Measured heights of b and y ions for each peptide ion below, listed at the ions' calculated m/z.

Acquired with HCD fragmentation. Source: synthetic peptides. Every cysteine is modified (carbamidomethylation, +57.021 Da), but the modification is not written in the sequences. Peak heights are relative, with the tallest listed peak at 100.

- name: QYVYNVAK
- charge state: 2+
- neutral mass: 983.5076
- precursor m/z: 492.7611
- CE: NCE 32
|peak_mz|Relative [%]|ion|
|-----|-----|-----|
|147.113|29|y1|
|218.150|44|y2|
|292.129|8|b2|
|297.666|2|y5²⁺|
|317.218|18|y3|
|347.200|6|y6²⁺|
|391.198|4|b3|
|431.261|39|y4|
|594.325|100|y5|
|668.304|1|b5|
|693.393|54|y6|
|838.409|2|b7|
|856.456|8|y7|
$$$$

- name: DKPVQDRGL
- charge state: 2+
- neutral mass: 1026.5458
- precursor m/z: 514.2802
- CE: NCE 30
|peak_mz|Relative [%]|ion|
|-----|-----|-----|
|132.102|3|y1|
|244.129|15|b2|
|345.224|3|y3|
|392.719|50|y7²⁺|
|456.767|11|y8²⁺|
|460.251|3|y4|
|588.310|14|y5|
|683.336|1|b6|
|687.378|9|y6|
|784.431|100|y7|
$$$$

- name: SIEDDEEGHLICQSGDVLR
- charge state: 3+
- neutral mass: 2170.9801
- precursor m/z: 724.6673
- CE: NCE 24
|peak_mz|Relative [%]|ion|
|-----|-----|-----|
|175.119|3|y1|
|201.123|30|b2|
|288.203|1|y2|
|330.166|4|b3|
|387.271|3|y3|
|467.724|5|y8²⁺|
|559.320|5|y5|
|646.352|8|y6|
|649.338|2|y11²⁺|
|677.848|5|y12²⁺|
|742.370|4|y13²⁺|
|774.410|6|y7|
|806.891|7|y14²⁺|
|864.404|9|y15²⁺|
|921.918|29|y16²⁺|
|934.441|11|y8|
|986.439|100|y17²⁺|
|1047.525|4|y9|
|1125.469|1|b10|
|1160.609|3|y10|
|1238.554|2|b11|
$$$$

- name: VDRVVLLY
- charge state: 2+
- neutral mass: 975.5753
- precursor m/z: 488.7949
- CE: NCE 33
|peak_mz|Relative [%]|ion|
|-----|-----|-----|
|182.081|52|y1|
|285.174|1|b5²⁺|
|295.165|14|y2|
|371.204|6|b3|
|470.272|7|b4|
|569.341|32|b5|
|682.425|100|b6|
|795.509|45|b7|
|877.514|1|y7|
$$$$

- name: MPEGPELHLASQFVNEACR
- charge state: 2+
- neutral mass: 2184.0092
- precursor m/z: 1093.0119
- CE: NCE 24
|peak_mz|Relative [%]|ion|
|-----|-----|-----|
|175.119|20|y1|
|641.260|15|b6|
|649.272|17|y5|
|754.344|17|b7|
|891.403|15|b8|
|895.409|13|y7|
|914.444|100|y16²⁺|
|978.965|48|y17²⁺|
|1004.487|30|b9|
|1023.468|11|y8|
|1027.492|31|y18²⁺|
|1075.524|35|b10|
|1110.500|13|y9|
|1162.556|11|b11|
|1181.537|37|y10|
|1294.621|30|y11|
|1431.680|30|y12|
|1544.764|17|y13|
$$$$